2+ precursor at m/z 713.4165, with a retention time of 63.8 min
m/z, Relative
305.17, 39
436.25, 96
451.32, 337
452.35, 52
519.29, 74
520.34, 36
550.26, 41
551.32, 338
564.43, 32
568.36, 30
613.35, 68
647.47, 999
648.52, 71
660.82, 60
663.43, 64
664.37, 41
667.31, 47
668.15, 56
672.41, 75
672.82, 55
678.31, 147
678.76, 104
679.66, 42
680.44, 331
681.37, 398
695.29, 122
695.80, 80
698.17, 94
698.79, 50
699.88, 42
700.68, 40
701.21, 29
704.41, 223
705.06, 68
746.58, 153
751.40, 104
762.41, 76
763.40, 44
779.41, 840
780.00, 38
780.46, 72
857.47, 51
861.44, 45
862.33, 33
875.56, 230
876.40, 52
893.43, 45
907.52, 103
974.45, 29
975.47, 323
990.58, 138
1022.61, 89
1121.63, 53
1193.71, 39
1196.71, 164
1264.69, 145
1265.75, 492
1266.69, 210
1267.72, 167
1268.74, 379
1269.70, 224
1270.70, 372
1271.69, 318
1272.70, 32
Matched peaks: 436.25 is b(1); 451.32 is y(1); 452.35 is y(1) isotope; 550.26 is y(2); 551.32 is b(2); 647.47 is y(3); 648.52 is y(3) isotope; 680.44 is b(3); 704.41 is precursor-H2O²⁺; 746.58 is y(4); 751.40 is a(4); 779.41 is b(4); 857.47 is y(5)-H2O; 875.56 is y(5); 975.47 is b(6); 990.58 is y(6)
Best candidate: [TMTpro]-MDEVPVK[TMTpro], near certain
Monoisotopic mass: 1424.8194 Da | Bonds covered: 6 of 6 | Source protein: ATP synthase subunit alpha (atpA, A0A291QG55) | Species: Streptomyces formicae | Precursor neutral mass: 1424.818 Da | Order not fixed by the main ion series: none

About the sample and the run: Sample from Streptomyces formicae. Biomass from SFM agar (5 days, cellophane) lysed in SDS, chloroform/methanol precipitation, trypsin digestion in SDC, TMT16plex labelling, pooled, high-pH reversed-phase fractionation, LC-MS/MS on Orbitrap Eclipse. Recorded for this sample: material: whole-cell biomass; medium: SFM agar; time: 5 days growth. The proteins had been digested by trypsin. The spectra come from Orbitrap Eclipse, and fragmentation was by CID. MS2 resolution: low (0.5 m/z tolerance).